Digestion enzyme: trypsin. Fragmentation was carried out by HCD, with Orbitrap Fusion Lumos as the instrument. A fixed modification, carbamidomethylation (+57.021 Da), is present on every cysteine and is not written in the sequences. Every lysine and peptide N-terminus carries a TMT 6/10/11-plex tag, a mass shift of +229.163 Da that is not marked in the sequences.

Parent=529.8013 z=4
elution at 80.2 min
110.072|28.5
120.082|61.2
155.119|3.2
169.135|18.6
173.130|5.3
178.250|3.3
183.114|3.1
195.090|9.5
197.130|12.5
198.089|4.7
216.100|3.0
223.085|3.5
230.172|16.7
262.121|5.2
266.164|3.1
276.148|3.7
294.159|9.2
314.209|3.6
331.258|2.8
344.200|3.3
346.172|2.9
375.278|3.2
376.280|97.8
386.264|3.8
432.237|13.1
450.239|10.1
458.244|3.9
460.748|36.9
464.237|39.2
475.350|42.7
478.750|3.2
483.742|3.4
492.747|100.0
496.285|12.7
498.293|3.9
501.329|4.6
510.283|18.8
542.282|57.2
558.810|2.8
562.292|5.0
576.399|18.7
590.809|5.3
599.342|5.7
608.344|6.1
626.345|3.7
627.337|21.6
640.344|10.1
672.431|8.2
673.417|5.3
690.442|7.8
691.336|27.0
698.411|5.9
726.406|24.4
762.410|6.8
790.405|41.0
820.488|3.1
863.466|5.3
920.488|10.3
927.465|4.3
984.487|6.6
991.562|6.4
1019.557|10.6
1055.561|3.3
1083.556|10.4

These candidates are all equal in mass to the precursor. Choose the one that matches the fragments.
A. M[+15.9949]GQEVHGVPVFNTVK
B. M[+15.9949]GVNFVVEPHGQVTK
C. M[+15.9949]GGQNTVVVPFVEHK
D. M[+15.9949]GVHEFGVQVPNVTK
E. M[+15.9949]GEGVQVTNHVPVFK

A, namely M[+15.9949]GQEVHGVPVFNTVK.

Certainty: secure
What each peak is:
H immonium: 110.072
F immonium: 120.082
int(VP-CO): 169.135
int(HG): 195.090
int(VP): 197.130
int(NT-H2O): 198.089
int(NT): 216.100
tag ion: 230.172
int(FN): 262.121
int(VHG): 294.159
int(PVF): 344.200
y1: 376.280
int(PVFN): 458.244
b6^2+: 464.237
y2: 475.350
b7-H2O^2+: 483.742
b7^2+: 492.747
b3-CH4SO: 498.293
b8^2+: 542.282
b3: 562.292
y3: 576.399
b9^2+: 590.809
b4-CH4SO: 627.337
b10^2+: 640.344
y4-H2O: 672.431
y4-NH3: 673.417
y4: 690.442
b4: 691.336
b5-CH4SO: 726.406
a5: 762.410
b5: 790.405
y5-NH3: 820.488
b6-CH4SO: 863.466
b7-CH4SO: 920.488
b6: 927.465
b7: 984.487
b8-CH4SO: 1019.557
a8: 1055.561
b8: 1083.556